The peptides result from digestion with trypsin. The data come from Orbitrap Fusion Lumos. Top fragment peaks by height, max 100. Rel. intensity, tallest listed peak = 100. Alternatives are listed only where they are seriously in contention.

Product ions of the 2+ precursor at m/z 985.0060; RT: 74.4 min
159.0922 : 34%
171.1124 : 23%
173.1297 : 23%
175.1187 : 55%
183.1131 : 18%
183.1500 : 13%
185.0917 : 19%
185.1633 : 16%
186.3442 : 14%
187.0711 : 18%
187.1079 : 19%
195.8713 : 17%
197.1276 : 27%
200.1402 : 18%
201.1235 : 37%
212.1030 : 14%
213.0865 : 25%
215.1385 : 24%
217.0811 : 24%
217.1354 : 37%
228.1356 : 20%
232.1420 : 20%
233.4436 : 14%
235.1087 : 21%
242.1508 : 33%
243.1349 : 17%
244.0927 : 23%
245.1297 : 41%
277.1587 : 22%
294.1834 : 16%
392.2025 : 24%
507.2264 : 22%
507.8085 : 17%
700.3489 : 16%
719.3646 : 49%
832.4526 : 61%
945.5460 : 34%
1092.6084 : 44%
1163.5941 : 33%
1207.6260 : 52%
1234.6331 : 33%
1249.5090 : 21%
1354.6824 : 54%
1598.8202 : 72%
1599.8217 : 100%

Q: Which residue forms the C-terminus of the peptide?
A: It is arginine (R).

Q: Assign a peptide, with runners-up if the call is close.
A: AGLEPFFDFIISIENTR
Probability correct: 99%
Next best: none

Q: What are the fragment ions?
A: y13 iso1 = 1599.82; y13 = 1598.82; y7 = 832.45; y1 = 175.12; y11 = 1354.68; y10 = 1207.63; y6 = 719.36; y9 = 1092.61; y8 = 945.55; b3 = 242.15; int PFFD = 507.23

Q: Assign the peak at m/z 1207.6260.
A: The peak at m/z 1207.6260 is assigned to y10, which represents the last 10 residues (DFIISIENTR), charge 1+.

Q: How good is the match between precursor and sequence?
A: By calculation the m/z is 985.0069, which means an error of -0.9 ppm.